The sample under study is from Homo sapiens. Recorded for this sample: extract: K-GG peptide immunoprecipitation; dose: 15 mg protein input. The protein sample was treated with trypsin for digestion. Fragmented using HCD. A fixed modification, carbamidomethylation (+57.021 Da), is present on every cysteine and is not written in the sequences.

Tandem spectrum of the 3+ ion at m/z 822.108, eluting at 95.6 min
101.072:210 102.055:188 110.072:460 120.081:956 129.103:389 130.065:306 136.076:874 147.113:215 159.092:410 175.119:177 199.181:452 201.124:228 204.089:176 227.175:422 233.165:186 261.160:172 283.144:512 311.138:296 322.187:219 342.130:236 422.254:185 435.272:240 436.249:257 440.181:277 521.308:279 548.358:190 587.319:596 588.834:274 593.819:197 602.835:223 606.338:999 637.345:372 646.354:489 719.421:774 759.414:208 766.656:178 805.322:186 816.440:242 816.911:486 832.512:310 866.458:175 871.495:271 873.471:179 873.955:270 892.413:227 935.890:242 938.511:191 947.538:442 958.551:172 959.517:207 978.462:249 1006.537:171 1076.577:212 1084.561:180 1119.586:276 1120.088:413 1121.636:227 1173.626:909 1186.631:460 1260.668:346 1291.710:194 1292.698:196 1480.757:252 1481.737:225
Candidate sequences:
#1 ILAHLWHLGYSPEDIIGNIFR: 99%
Modified residues: none | Chemical formula: C117H174N30O29 | Monoisotopic mass: 2463.3063 Da | Explained intensity: 71% | Bond coverage: 15 of 20 | From protein: Replication factor C subunit 2 (RFC2, P35250) | Position in protein: 281-301 | Observed mass: 2463.302 Da
Fragment ions: 102.055 E immonium, 110.072 H immonium, 120.081 F immonium, 136.076 Y immonium, 159.092 W immonium, 175.119 y1, 199.181 a2, 227.175 b2, 233.165 internal IF-CO, 261.160 internal IF, 322.187 y2, 342.130 internal PED, 435.272 b4, 436.249 b7++, 521.308 b9++, 548.358 b5, 587.319 y10++, 593.819 b10-H2O++, 602.835 b10++, 606.338 y5, 637.345 b11-H2O++, 646.354 b11++, 719.421 y6, 759.414 b13++, 816.440 precursor-NH3+++, 816.911 b14++, 832.512 y7, 871.495 b7, 873.471 b15++, 947.538 y8, 1006.537 b18-H2O++, 1076.577 y9, 1119.586 y19++, 1120.088 y19++ M+1, 1173.626 y10, 1186.631 b10-H2O, 1260.668 y11, 1291.710 b11, 1480.757 y13